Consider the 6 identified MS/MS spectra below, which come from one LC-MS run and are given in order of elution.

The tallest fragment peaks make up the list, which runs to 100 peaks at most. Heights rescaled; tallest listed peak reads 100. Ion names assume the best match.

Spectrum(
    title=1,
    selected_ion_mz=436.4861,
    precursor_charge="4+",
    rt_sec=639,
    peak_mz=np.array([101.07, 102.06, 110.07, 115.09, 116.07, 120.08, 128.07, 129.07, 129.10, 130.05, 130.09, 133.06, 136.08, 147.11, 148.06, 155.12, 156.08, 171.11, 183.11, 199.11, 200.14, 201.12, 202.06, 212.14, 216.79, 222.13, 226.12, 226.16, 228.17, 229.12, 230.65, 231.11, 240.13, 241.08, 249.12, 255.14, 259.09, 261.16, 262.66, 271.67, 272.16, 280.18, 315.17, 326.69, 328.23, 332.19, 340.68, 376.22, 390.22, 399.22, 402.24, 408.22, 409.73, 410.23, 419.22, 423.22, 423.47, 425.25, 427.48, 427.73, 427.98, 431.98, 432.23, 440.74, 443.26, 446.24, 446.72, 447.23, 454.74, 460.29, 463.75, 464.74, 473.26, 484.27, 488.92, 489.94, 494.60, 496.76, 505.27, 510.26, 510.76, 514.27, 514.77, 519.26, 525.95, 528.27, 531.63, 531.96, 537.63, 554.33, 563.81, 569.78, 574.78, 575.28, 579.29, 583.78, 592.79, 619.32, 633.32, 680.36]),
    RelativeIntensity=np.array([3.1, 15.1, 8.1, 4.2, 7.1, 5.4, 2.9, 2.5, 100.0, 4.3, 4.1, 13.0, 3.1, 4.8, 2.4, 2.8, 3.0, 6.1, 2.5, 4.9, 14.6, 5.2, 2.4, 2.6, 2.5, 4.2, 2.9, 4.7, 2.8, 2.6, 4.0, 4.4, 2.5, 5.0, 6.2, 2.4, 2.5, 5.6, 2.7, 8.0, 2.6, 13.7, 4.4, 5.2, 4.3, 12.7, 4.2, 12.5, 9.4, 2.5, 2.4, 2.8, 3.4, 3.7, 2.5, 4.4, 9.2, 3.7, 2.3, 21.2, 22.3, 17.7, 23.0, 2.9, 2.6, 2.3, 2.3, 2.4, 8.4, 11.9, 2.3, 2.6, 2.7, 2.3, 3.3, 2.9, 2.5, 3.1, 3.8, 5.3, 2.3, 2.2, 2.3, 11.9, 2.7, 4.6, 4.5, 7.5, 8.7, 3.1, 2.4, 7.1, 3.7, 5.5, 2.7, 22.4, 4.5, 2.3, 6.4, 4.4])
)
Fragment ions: 133.06 (y1), 261.16 (y2), 332.19 (y3), 460.29 (y4), 230.65 (y4^2), 280.18 (y5^2), 399.22 (b6^2), 463.75 (b7^2), 528.27 (b8^2), 592.79 (b9^2), 537.63 (b13^3), 315.17 (y3-NH3), 443.26 (y4-NH3), 222.13 (y4-NH3^2), 271.67 (y5-NH3^2), 464.74 (y8-H2O^2), 514.77 (y9-NH3^2), 272.16 (b4-H2O^2), 680.36 (b5-H2O), 340.68 (b5-H2O^2), 390.22 (b6-H2O^2), 454.74 (b7-H2O^2), 519.26 (b8-H2O^2), 583.78 (b9-H2O^2), 633.32 (b10-H2O^2), 102.06 (a1), 249.12 (a2), 431.98 (precursor-H2O^4), 432.23 (precursor-NH3^4), 328.23 (internal KAK), 110.07 (immonium H), 120.08 (immonium F)
Ranked matches:
1. EFKRHVEEEVKAKN, probability 99%
Calculated mass: 1741.9111 Da; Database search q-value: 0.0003

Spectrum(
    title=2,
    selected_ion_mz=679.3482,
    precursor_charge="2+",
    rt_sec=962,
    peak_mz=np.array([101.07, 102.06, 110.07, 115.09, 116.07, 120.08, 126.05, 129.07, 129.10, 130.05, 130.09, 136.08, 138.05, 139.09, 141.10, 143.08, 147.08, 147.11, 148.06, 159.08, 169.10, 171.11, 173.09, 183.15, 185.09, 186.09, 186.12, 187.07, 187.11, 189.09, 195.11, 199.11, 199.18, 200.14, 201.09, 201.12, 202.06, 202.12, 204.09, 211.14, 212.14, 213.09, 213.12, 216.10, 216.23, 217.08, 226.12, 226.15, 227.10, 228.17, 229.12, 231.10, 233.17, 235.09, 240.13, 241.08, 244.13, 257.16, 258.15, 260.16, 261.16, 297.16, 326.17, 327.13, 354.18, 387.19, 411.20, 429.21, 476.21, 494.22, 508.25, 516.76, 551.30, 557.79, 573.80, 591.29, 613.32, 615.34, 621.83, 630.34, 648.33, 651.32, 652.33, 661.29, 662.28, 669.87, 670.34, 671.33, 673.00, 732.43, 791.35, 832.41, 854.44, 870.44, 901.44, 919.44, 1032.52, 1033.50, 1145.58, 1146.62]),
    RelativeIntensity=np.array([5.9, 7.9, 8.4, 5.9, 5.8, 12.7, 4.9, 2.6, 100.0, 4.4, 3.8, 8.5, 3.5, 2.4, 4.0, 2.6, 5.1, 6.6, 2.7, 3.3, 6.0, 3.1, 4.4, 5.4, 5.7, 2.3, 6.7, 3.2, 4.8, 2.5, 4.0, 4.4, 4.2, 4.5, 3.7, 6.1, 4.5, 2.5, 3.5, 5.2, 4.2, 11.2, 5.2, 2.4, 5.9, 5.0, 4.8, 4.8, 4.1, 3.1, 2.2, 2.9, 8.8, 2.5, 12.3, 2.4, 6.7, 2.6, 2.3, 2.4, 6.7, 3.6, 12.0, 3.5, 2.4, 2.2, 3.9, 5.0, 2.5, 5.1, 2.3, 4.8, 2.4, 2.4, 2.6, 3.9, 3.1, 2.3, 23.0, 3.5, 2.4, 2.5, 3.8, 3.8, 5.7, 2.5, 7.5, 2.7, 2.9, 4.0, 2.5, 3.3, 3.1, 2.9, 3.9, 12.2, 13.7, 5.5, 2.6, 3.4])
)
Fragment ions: 147.11 (y1), 832.41 (y7), 919.44 (y8), 1032.52 (y9), 516.76 (y9^2), 621.83 (y11^2), 213.09 (b2), 326.17 (b3), 129.10 (y1-H2O), 130.09 (y1-NH3), 508.25 (y9-NH3^2), 613.32 (y11-NH3^2), 185.09 (a2), 670.34 (precursor-H2O^2), 110.07 (immonium H), 136.08 (immonium Y)
Ranked matches:
1. DPIISDRHGGYK, probability 99%
Calculated mass: 1356.6786 Da; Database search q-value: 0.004

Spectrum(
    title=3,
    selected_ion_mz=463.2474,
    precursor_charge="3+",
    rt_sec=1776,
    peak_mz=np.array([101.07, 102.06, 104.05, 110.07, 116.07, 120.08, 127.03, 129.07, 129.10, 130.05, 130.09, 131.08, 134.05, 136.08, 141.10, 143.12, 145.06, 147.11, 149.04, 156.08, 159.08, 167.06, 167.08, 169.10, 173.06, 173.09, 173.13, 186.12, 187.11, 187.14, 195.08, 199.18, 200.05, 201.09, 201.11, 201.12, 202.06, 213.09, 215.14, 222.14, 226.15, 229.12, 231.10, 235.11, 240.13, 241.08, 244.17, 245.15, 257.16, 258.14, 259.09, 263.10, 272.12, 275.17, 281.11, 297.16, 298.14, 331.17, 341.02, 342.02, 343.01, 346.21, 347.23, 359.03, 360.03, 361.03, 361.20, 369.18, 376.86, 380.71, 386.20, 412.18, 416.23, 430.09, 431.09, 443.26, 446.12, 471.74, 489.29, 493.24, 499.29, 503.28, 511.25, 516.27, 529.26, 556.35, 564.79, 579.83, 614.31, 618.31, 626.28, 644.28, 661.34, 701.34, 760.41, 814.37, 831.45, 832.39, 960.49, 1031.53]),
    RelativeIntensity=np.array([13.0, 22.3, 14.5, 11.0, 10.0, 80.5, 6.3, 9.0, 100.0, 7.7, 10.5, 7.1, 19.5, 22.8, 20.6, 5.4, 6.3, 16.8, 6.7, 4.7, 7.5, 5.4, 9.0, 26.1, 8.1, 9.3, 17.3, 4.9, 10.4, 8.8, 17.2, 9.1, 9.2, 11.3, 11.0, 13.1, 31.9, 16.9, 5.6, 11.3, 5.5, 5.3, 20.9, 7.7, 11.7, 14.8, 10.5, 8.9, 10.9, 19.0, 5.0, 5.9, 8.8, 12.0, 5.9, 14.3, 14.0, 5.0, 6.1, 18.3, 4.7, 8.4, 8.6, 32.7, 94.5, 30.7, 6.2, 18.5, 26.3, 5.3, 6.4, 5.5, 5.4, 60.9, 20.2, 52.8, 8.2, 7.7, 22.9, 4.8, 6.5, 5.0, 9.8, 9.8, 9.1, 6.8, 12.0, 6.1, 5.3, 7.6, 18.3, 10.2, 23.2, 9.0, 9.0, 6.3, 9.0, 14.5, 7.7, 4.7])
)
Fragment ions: 147.11 (y1), 275.17 (y2), 346.21 (y3), 443.26 (y4), 222.14 (y4^2), 556.35 (y5), 186.12 (b2), 386.20 (b4), 499.29 (b5), 614.31 (b6), 701.34 (b7), 832.39 (b8), 129.10 (y1-H2O), 130.09 (y1-NH3), 257.16 (y2-H2O), 258.14 (y2-NH3), 169.10 (b2-NH3), 297.16 (b3-H2O), 298.14 (b3-NH3), 369.18 (b4-NH3), 814.37 (b8-H2O), 101.07 (immonium Q), 102.06 (immonium E), 104.05 (immonium M)
Ranked matches:
1. KGEAIDSMIPAQK, probability 99%
Calculated mass: 1386.7177 Da; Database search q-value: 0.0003
Looks chimeric with: EEPAEAVGDWRK, 3+, precursor 462.89. Ions: 259.09 (b2), 489.29 (y3), 661.34 (y5), 760.41 (y6), 831.45 (y7), 960.49 (y8), 1031.53 (y9)

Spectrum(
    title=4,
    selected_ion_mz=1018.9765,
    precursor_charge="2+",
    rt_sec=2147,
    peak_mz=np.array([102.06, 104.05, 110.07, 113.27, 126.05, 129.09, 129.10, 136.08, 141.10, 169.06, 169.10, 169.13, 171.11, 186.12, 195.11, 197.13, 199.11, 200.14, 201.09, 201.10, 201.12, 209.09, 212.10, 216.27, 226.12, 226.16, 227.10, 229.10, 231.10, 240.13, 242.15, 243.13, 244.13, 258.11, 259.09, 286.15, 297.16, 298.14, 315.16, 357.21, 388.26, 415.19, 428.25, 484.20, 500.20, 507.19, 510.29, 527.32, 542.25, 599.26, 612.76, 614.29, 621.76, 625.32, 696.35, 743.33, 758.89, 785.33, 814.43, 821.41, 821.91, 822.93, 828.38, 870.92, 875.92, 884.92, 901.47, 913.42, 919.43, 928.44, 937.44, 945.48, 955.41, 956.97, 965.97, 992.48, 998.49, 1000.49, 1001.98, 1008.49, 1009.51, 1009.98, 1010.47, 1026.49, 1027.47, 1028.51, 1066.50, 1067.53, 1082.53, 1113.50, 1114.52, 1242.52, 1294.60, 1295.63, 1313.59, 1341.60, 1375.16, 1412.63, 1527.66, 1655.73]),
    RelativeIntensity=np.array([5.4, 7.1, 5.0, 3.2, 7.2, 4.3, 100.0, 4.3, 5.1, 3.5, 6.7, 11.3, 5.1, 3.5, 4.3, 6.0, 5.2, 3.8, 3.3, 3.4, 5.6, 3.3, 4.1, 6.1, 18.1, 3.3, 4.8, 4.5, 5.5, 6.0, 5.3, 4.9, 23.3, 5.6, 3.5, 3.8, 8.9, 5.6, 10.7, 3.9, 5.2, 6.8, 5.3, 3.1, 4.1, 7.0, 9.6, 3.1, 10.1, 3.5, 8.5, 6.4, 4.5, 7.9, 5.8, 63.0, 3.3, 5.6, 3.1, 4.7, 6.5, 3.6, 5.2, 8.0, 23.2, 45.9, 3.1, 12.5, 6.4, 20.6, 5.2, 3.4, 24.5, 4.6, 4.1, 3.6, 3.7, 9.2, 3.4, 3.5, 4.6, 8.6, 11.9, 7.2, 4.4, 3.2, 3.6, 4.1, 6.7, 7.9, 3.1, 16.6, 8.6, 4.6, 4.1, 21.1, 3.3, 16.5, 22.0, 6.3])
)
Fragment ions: 510.29 (y4), 625.32 (y5), 696.35 (y6), 1082.53 (y10), 1294.60 (y12), 286.15 (b2), 415.19 (b3), 614.29 (b5), 743.33 (b6), 955.41 (b8), 1242.52 (b11), 621.76 (b11^2), 1341.60 (b12), 1412.63 (b13), 1527.66 (b14), 1655.73 (b15), 828.38 (b15^2), 884.92 (b16^2), 928.44 (b17^2), 1008.49 (y9-NH3), 612.76 (b11-H2O^2), 875.92 (b16-H2O^2), 919.43 (b17-H2O^2), 1313.59 (a12), 1009.98 (precursor-H2O^2), 1010.47 (precursor-NH3^2), 171.11 (internal VA), 199.11 (internal EP-CO), 201.09 (internal AE), 201.12 (internal IS), 209.09 (internal EP-H2O), 227.10 (internal EP), 231.10 (internal TE), 244.13 (internal DK), 258.11 (internal EQ), 259.09 (internal EE), 298.14 (internal AEP), 315.16 (internal ADK), 357.21 (internal DKI), 428.25 (internal ADKI), 500.20 (internal PDGTE), 599.26 (internal PDGTEV), 102.06 (immonium E), 136.08 (immonium Y)
Ranked matches:
1. REEQAEPDGTEVADKISY, probability 99%
Calculated mass: 2035.9334 Da; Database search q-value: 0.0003

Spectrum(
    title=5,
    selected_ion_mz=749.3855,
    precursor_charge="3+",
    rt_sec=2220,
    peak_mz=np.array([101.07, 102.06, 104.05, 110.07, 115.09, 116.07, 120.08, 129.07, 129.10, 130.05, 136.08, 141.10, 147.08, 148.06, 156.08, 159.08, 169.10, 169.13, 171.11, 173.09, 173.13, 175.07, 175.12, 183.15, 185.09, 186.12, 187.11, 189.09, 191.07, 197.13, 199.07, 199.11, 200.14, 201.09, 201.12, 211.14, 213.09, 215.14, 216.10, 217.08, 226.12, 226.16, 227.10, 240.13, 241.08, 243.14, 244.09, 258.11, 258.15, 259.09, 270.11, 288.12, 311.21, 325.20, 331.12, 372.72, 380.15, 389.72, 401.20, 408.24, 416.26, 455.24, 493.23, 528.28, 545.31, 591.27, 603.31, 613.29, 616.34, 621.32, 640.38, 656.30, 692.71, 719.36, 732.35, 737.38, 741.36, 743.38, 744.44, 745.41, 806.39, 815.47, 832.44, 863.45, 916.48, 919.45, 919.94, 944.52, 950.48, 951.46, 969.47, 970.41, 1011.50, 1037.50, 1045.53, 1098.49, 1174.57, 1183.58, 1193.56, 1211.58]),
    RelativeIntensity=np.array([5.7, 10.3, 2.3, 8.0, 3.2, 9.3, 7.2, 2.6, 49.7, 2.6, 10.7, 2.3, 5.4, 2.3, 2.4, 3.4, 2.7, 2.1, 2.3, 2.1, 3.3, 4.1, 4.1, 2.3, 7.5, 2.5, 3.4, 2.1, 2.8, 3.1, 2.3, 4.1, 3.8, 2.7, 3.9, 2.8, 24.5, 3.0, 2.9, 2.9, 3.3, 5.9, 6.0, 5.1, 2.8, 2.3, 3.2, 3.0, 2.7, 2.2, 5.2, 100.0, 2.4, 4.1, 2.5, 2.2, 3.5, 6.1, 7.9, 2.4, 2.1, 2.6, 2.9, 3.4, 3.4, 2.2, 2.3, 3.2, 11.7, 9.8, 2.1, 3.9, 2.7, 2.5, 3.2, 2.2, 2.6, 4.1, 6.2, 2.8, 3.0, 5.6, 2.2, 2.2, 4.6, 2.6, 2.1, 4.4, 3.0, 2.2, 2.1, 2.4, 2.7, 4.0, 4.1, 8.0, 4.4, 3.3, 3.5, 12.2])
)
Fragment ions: 175.12 (y1), 416.26 (y3), 545.31 (y4), 616.34 (y5), 744.44 (y6), 372.72 (y6^2), 815.47 (y7), 408.24 (y7^2), 944.52 (y8), 640.38 (b5), 916.48 (b7), 1045.53 (b8), 1174.57 (b9), 528.28 (y4-NH3), 743.38 (precursor-H2O^3), 101.07 (immonium Q), 102.06 (immonium E), 120.08 (immonium F)
Ranked matches:
1. LLREQFEEEQEAKAELQR, probability 90%
Calculated mass: 2245.1339 Da; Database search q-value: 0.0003

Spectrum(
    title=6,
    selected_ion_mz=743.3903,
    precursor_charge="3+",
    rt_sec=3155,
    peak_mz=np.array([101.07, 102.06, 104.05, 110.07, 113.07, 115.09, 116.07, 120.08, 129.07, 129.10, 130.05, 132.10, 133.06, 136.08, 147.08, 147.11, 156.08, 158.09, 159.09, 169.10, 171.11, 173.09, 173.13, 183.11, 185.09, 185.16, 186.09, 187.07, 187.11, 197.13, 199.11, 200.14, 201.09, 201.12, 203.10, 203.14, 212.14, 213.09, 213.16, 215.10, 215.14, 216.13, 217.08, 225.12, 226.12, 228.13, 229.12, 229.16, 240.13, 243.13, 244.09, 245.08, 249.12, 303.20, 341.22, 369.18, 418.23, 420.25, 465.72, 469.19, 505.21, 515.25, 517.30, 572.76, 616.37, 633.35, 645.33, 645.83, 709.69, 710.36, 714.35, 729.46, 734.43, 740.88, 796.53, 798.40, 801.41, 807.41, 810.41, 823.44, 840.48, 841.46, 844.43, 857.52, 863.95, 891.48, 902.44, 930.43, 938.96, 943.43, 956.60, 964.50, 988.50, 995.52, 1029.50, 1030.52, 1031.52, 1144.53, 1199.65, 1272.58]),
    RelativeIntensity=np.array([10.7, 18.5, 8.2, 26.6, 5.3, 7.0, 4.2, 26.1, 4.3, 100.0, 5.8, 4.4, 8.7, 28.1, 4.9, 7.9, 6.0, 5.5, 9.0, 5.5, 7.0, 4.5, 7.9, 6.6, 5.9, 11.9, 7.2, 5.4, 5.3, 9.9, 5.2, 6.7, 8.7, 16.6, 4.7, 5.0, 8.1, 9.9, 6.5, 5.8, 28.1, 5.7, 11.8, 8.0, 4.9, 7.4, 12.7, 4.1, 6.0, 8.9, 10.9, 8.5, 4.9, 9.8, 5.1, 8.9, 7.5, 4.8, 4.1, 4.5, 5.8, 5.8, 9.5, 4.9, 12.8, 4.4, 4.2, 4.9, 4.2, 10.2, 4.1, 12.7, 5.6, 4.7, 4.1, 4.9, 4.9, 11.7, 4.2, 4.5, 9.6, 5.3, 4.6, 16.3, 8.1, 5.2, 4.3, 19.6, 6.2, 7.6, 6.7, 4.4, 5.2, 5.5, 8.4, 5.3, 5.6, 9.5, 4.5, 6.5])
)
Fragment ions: 147.11 (y1), 303.20 (y3), 418.23 (y4), 517.30 (y5), 616.37 (y6), 729.46 (y7), 857.52 (y8), 1199.65 (y11), 186.09 (b2), 714.35 (b7), 930.43 (b9), 465.72 (b9^2), 1029.50 (b10), 515.25 (b10^2), 1144.53 (b11), 572.76 (b11^2), 1272.58 (b12), 129.10 (y1-H2O), 229.16 (y2-NH3), 840.48 (y8-NH3), 420.25 (y8-H2O^2), 798.40 (b15-NH3^2), 158.09 (a2), 341.22 (internal VQL), 101.07 (immonium Q), 102.06 (immonium E)
Ranked matches:
1. NADRLGSSEVDQVQLVVDGVK, probability 99%
Calculated mass: 2227.1444 Da; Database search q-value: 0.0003

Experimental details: Sampled organism(s): Siniperca chuatsi. Sample details: material: fermented fish (Chouguiyu); treatment: spontaneous fermentation; time: 8 days fermentation; extract: peptide extract (0.01 M HCl, ethanol deproteinised). No protease digestion was performed before the peptides were measured. Run on Q Exactive HF, fragmented with HCD.